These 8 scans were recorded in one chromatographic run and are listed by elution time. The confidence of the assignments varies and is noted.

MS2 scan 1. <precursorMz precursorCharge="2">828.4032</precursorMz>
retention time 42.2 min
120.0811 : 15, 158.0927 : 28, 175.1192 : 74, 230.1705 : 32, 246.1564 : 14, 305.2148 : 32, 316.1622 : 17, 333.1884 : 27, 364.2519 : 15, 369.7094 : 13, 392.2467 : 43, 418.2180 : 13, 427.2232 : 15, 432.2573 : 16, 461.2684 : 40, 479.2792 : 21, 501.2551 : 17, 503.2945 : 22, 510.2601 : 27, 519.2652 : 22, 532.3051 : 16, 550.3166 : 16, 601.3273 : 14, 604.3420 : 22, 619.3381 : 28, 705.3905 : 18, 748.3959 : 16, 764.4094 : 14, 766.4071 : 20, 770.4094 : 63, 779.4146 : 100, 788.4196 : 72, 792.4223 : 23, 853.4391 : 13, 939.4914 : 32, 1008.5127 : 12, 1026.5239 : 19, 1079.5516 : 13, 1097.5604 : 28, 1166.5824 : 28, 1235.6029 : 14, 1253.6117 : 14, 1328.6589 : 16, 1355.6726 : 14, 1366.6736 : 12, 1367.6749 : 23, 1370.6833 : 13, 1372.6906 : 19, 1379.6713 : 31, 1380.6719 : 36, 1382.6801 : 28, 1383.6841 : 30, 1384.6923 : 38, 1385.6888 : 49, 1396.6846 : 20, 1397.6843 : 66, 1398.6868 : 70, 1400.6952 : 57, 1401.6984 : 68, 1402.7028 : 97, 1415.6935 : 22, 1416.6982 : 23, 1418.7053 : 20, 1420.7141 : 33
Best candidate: (+304.21)-SSAS(+79.97)FSTTAVSAR
Confidence: 0.95
Mods: a TMTpro tag on the N-terminus and phosphorylation on S4 | Precursor mass error: +1.8 ppm
Fragment ions:
ion	m/z
y1	175.1192
y2	246.1564
y3	333.1884
y4	432.2573
y5	503.2945
y6	604.3420
y7	705.3905
y8	792.4223
y9	939.4914
b1	392.2467
b2	479.2792
b3	550.3166
y1-NH3	158.0927
y3-NH3	316.1622
y10-H3PO4	1008.5127
y11-H3PO4	1079.5516
y12-H3PO4	1166.5824
b2-H2O	461.2684
b3-H2O	532.3051
b4-H3PO4	619.3381
b5-H3PO4	766.4071
b6-H3PO4	853.4391
a1	364.2519
precursor-H3PO4 2+	779.4146
imm. F	120.0811
tag ion	305.2148

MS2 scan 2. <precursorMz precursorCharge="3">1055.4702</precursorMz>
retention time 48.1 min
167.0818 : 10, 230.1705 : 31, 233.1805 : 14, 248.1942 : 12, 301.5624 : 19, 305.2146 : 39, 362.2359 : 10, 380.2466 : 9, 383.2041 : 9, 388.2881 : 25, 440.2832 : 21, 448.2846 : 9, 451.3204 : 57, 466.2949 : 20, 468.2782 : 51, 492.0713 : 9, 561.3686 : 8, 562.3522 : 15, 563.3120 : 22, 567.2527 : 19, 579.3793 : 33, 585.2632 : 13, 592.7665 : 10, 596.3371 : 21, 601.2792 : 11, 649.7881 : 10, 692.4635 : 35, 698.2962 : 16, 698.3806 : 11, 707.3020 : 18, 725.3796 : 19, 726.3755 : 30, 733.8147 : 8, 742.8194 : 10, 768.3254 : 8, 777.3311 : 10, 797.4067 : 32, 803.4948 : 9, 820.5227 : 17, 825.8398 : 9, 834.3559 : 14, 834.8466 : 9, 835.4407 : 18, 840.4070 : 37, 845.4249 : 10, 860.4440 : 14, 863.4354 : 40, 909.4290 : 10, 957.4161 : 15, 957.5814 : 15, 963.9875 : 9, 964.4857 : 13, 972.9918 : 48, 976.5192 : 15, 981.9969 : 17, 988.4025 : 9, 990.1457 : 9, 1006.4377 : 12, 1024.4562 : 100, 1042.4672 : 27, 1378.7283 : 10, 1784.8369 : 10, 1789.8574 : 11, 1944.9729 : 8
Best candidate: (+304.21)-YQEDS(+79.97)DPERS(+79.97)DYEEHQLQK(+304.21)
Confidence: 0.90
Mods: a TMTpro tag on the N-terminus, phosphorylation on S5, phosphorylation on S10 and a TMTpro tag on K19 | Precursor mass error: +6.9 ppm | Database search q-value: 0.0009
Fragment ions:
ion	m/z
y1	451.3204
y2	579.3793
y3	692.4635
y4	820.5227
y5	957.5814
y8	1378.7283
b1	468.2782
b2	596.3371
b3	725.3796
b4	840.4070
y2-H2O	561.3686
y2-NH3	562.3522
y4-NH3	803.4948
y13-H3PO4	1944.9729
y13-H3PO4 2+	972.9918
b5-H3PO4	909.4290
b6-H3PO4	1024.4562
a1	440.2832
internal PER	383.2041
tag ion	305.2146

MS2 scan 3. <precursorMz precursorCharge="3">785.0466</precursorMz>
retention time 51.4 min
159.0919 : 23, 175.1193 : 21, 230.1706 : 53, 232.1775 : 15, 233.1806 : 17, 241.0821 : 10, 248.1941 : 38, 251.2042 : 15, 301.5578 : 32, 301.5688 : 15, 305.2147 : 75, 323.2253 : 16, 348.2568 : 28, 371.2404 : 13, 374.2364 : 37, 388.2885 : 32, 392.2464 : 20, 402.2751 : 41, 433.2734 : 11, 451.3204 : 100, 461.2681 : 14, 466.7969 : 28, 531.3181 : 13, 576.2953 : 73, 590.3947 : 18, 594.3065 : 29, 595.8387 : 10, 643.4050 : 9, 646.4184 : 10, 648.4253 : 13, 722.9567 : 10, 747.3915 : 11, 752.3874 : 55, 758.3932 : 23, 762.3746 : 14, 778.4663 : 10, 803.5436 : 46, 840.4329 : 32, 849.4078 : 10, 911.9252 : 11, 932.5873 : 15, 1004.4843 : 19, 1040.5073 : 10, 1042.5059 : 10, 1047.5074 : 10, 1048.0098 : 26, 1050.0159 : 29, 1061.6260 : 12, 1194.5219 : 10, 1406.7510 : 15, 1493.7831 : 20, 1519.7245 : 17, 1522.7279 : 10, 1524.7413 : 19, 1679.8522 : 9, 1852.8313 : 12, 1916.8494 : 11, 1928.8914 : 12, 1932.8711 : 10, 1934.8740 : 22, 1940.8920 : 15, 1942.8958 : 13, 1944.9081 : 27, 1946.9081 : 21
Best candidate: (+304.21)-SS(+79.97)DWSSEEEEPVRK(+304.21)
Confidence: 0.70
Alternative assignments: (+304.21)-S(+79.97)SDWSSEEEEPVRK(+304.21) (prob. 0.25)
Localization is not certain.
Fragment ions, taking the likeliest candidate:
ion	m/z
y1	451.3204
y4	803.5436
y4 2+	402.2751
y5	932.5873
y5 2+	466.7969
y6	1061.6260
y6 2+	531.3181
y7 2+	595.8387
y9	1406.7510
y10	1493.7831
y10 2+	747.3915
y11	1679.8522
y11 2+	840.4329
b1	392.2464
y2-NH3	590.3947
b2-H3PO4	461.2681
b3-H3PO4	576.2953
b4-H3PO4	762.3746
b5-H3PO4	849.4078
b8-H3PO4	1194.5219
precursor-H3PO4 3+	752.3874
imm. W	159.0919
tag ion	305.2147

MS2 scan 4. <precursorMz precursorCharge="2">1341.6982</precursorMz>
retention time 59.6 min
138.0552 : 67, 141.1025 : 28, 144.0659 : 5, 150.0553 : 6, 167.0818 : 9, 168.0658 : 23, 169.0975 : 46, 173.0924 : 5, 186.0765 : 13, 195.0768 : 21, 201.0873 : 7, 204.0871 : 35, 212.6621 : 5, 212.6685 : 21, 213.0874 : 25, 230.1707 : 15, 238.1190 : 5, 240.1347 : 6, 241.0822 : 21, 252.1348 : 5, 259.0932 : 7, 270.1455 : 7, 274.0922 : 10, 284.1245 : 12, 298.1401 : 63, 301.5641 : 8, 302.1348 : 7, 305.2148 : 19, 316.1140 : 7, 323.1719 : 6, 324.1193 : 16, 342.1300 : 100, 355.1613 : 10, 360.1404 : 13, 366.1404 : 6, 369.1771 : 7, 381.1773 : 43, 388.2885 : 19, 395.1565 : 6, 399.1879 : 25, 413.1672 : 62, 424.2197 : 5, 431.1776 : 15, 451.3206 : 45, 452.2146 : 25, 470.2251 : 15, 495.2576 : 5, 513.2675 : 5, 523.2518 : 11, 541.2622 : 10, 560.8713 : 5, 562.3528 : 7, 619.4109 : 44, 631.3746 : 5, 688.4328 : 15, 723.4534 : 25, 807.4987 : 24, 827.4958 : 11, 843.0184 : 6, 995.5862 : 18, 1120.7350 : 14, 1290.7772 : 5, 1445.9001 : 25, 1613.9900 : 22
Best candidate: (+42.01)-SETAPAETAAPAPVEK(+304.21)S(+79.97)PAK(+304.21)
Confidence: 0.99
Mods: acetylation on the N-terminus, a TMTpro tag on K16, phosphorylation on S17 and a TMTpro tag on K20 | Precursor mass error: +0.3 ppm
Fragment ions:
ion	m/z
y1	451.3206
y3	619.4109
b2	259.0932
b3	360.1404
b4	431.1776
y4-H3PO4	688.4328
y5-H3PO4	1120.7350
y8-H3PO4	1445.9001
y10-H3PO4	1613.9900
y10-H3PO4 2+	807.4987
y11-H3PO4 2+	843.0184
b2-H2O	241.0822
b3-H2O	342.1300
b4-H2O	413.1672
internal APA	240.1347
internal TAP-H2O	252.1348
internal TAP	270.1455
internal ETA-H2O	284.1245
internal PAE	298.1401
internal ETA	302.1348
internal APAE	369.1771
internal ETAP	399.1879
internal PAETA	470.2251
internal PAETAA	541.2622
tag ion	305.2148

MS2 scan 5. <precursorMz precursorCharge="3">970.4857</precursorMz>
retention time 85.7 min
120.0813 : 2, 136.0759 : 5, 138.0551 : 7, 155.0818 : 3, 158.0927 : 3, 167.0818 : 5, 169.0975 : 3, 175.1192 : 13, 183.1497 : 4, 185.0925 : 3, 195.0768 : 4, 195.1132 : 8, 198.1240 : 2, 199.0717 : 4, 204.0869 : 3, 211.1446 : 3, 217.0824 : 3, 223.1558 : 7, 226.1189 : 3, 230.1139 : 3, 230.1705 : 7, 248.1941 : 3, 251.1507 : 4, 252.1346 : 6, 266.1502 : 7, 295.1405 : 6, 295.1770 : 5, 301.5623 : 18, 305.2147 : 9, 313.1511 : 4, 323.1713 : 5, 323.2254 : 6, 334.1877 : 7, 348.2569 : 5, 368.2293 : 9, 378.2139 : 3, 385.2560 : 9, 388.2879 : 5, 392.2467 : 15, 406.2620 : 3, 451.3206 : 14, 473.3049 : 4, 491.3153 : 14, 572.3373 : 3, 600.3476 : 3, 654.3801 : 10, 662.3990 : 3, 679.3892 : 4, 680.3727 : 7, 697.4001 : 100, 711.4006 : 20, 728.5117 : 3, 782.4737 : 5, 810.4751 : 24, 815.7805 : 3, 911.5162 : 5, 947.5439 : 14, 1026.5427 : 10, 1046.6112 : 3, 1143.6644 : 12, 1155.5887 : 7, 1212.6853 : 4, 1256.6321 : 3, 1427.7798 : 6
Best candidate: (+304.21)-SVYGVTDETQSQS(+79.97)PVHIPSQPIR
Confidence: 0.95
Mods: a TMTpro tag on the N-terminus and phosphorylation on S13 | Precursor mass error: +2.1 ppm | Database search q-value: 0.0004
Fragment ions:
ion	m/z
y1	175.1192
y3	385.2560
y5	600.3476
y6	697.4001
y8	947.5439
y9	1046.6112
y10	1143.6644
y10 2+	572.3373
b1	392.2467
b2	491.3153
b3	654.3801
b4	711.4006
b5	810.4751
b6	911.5162
b7	1026.5427
b8	1155.5887
b9	1256.6321
y1-NH3	158.0927
y3-NH3	368.2293
y6-H2O	679.3892
y6-NH3	680.3727
y11-H3PO4	1212.6853
y13-H3PO4	1427.7798
b2-H2O	473.3049
a5	782.4737
internal PS-H2O	167.0818
internal IP-CO	183.1497
internal PS	185.0925
internal QP-CO	198.1240
internal TD-H2O	199.0717
internal IP	211.1446
internal TD	217.0824
internal HI-CO	223.1558
internal QP	226.1189
internal TQ	230.1139
internal HI	251.1507
internal PSQ-H2O	295.1405
internal PSQ	313.1511
internal PVH	334.1877
imm. Y	136.0759
tag ion	305.2147

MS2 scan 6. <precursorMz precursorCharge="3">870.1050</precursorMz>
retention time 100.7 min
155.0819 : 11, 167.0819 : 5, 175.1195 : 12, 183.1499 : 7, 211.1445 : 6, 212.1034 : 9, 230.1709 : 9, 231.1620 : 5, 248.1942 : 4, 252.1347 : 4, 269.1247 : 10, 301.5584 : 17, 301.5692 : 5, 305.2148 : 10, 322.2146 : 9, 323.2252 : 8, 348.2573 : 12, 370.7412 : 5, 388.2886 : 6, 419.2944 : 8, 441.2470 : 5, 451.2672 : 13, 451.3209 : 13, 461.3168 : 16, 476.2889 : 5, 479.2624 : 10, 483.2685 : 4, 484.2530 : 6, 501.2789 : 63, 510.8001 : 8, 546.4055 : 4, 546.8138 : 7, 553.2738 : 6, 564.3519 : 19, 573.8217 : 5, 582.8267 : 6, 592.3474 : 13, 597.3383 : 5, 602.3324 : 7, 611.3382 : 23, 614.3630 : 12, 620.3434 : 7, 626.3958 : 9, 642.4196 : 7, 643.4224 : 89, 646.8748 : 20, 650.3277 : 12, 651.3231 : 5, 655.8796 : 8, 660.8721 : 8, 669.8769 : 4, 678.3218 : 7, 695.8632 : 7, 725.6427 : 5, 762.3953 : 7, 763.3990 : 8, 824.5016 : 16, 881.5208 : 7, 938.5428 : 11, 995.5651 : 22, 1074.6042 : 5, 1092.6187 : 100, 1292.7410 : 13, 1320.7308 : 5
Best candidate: (+304.21)-RLS(+79.97)PPGGSGS(+79.97)GVPGGGPLLPTAGR
Confidence: 0.50
Alternative assignments: (+304.21)-RLS(+79.97)PPGGS(+79.97)GSGVPGGGPLLPTAGR (prob. 0.45)
Localization is not certain.
Fragment ions, taking the likeliest candidate:
ion	m/z
y1	175.1195
y5	501.2789
y6	614.3630
y8	824.5016
y9	881.5208
y10	938.5428
y11	995.5651
y12	1092.6187
y12 2+	546.8138
b1	461.3168
b1 2+	231.1620
y5-H2O	483.2685
y5-NH3	484.2530
y6-NH3	597.3383
y12-H2O	1074.6042
b3-H3PO4	643.4224
b3-H3PO4 2+	322.2146
b4-H3PO4 2+	370.7412
b7-H3PO4 2+	476.2889
a2	546.4055
internal PG	155.0819
internal PL-CO	183.1499
internal PL	211.1445
internal PGG	212.1034
internal PPG	252.1347
internal PGGG	269.1247
internal PGGGPL	479.2624
tag ion	305.2148

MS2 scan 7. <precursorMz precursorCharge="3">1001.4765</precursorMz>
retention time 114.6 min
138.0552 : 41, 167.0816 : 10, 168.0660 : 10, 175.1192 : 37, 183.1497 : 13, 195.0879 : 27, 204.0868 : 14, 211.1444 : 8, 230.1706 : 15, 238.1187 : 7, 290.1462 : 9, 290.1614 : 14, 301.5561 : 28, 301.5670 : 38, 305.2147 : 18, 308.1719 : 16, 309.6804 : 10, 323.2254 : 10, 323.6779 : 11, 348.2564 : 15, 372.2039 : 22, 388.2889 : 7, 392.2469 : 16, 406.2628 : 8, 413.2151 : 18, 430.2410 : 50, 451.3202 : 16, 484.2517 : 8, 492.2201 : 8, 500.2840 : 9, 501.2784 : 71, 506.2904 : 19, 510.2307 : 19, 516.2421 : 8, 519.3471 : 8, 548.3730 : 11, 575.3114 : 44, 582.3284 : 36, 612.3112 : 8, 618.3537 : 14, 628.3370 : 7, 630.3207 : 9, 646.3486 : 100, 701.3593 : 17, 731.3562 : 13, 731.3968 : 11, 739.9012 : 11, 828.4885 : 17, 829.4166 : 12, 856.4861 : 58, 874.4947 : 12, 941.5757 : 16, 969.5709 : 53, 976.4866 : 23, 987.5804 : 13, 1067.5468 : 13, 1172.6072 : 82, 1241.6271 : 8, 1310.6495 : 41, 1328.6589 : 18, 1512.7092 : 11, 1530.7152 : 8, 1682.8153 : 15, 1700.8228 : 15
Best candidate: (+304.21)-SNS(+79.97)APLIHGLSDSS(+79.97)PVFQAEAPSAR
Confidence: 0.95
Alternative assignments: (+304.21)-SNS(+79.97)APLIHGLSDS(+79.97)SPVFQAEAPSAR (prob. 0.05)
Localization is not certain.
Mods: a TMTpro tag on the N-terminus, phosphorylation on S3 and phosphorylation on S14 | Precursor mass error: +5.6 ppm
Fragment ions, taking the likeliest candidate:
ion	m/z
y1	175.1192
y4	430.2410
y5	501.2784
y6	630.3207
y7	701.3593
y8	829.4166
y9	976.4866
y11	1172.6072
b1	392.2469
b2	506.2904
b7	1067.5468
y4-NH3	413.2151
y5-NH3	484.2517
y6-H2O	612.3112
y12-H3PO4	1241.6271
y13-H3PO4	1328.6589
y15-H3PO4	1530.7152
y17-H3PO4	1700.8228
b3-H3PO4	575.3114
b4-H3PO4	646.3486
b6-H3PO4	856.4861
b7-H3PO4	969.5709
b9-H3PO4 2+	582.3284
b12-H3PO4 2+	739.9012
internal PL-CO	183.1497
internal HG	195.0879
internal PL	211.1444
internal IHG	308.1719
tag ion	305.2147

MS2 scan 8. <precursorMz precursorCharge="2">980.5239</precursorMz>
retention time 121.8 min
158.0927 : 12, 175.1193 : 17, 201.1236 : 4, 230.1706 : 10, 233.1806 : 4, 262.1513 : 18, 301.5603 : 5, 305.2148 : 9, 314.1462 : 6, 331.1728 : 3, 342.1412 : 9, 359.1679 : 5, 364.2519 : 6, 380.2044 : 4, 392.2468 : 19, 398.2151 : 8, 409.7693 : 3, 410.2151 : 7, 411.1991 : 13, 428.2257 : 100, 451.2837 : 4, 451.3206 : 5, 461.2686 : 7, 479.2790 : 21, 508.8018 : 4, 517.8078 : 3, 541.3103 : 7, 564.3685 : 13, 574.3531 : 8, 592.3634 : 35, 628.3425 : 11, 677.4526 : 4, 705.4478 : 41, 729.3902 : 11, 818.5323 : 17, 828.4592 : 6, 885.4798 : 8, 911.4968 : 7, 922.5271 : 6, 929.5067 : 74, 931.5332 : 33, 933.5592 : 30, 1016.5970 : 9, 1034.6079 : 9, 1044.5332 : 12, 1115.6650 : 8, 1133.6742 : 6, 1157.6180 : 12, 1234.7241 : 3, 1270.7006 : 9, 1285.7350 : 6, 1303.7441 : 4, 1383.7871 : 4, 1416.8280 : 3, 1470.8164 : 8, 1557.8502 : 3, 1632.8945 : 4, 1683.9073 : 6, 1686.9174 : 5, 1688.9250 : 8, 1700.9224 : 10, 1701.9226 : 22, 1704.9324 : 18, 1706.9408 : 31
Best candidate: (+304.21)-SSLLLDTVTSIPS(+79.97)SR
Confidence: 0.95
Mods: a TMTpro tag on the N-terminus and phosphorylation on S13 | Precursor mass error: +4.2 ppm
Fragment ions:
ion	m/z
y1	175.1193
y2	262.1513
b1	392.2468
b2	479.2790
b3	592.3634
b4	705.4478
b5	818.5323
b6	933.5592
b7	1034.6079
b8	1133.6742
b9	1234.7241
y1-NH3	158.0927
y3-H3PO4	331.1728
y4-H3PO4	428.2257
y5-H3PO4	541.3103
y6-H3PO4	628.3425
y7-H3PO4	729.3902
y8-H3PO4	828.4592
y9-H3PO4	929.5067
y10-H3PO4	1044.5332
y11-H3PO4	1157.6180
y12-H3PO4	1270.7006
y13-H3PO4	1383.7871
y14-H3PO4	1470.8164
b2-H2O	461.2686
b3-H2O	574.3531
b7-H2O	1016.5970
b8-H2O	1115.6650
b10-H2O	1303.7441
b11-H2O	1416.8280
a1	364.2519
a2	451.2837
a3	564.3685
a4	677.4526
precursor-H3PO4 2+	931.5332
internal SL	201.1236
tag ion	305.2148

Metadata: Species of origin: Mus musculus. Conditions of this sample: material: brain. Digestion enzyme: trypsin. Peptides were fragmented with HCD and the spectra were recorded on Q Exactive HF.